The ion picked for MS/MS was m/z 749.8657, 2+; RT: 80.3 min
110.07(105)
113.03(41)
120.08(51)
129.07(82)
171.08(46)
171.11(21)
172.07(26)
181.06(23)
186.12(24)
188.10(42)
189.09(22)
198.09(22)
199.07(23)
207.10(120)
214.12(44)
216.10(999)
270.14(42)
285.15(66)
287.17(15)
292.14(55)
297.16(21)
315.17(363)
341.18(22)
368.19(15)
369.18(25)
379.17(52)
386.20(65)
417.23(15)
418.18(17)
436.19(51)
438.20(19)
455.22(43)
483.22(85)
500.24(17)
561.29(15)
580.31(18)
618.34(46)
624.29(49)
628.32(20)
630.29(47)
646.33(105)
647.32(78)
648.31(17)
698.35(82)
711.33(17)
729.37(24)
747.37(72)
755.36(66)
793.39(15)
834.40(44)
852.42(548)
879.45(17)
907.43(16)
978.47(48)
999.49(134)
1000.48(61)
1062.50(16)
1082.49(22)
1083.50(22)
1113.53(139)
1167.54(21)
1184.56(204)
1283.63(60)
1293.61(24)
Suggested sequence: TNVANFPGHSGPITS
Conf.: 99%
Formula: C65H99N19O22
Monoisotopic mass: 1497.7212 Da
Mass error: -2.9 ppm
Backbone bonds with an ion: 10 of 14
Source protein: Pre-mRNA-processing factor 19 (PRPF19, Q9UMS4)
Organism: Homo sapiens
Observed mass: 1497.717 Da
Stretches of unproven order: T1-N2, S10-G11, P12-I13, T14-S15
Identified fragments: 216.10 (b2); 852.42 (y9); 315.17 (b3); 1184.56 (y12); 1113.53 (y11); 999.49 (y10); 207.10 (y2); 110.07 (H immonium); 483.22 (b5-NH3); 698.35 (y7); 647.32 (b6); 285.15 (int NVA); 755.36 (y8); 386.20 (b4); 1283.63 (y13); 292.14 (int PGH); 379.17 (int PGHS); 120.08 (F immonium); 436.19 (int PGHSG); 630.29 (b6-NH3); 834.40 (y9-H2O); 214.12 (int NV); 188.10 (a2); 369.18 (b4-NH3); 186.12 (int NV-CO); 199.07 (b2-NH3); 189.09 (y2-H2O); 1083.50 (b11 13C); 198.09 (b2-H2O); 1082.49 (b11); 1167.54 (y12-NH3); 171.11 (int VA); 297.16 (b3-H2O); 500.24 (b5); 368.19 (b4-H2O); 561.29 (y6); 287.17 (a3)

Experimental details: Sample origin: Homo sapiens. Sample details: material: cultured cells; method: SILAC triplex (light, medium, heavy), Q Exactive HCD DDA; mixed cell types: embryonic stem cells, embryonic stem cell-derived MSC, bone marrow-derived MSC; extract: chromatin-bound protein fraction; fraction: 7. The technique used to fragment the peptides was HCD.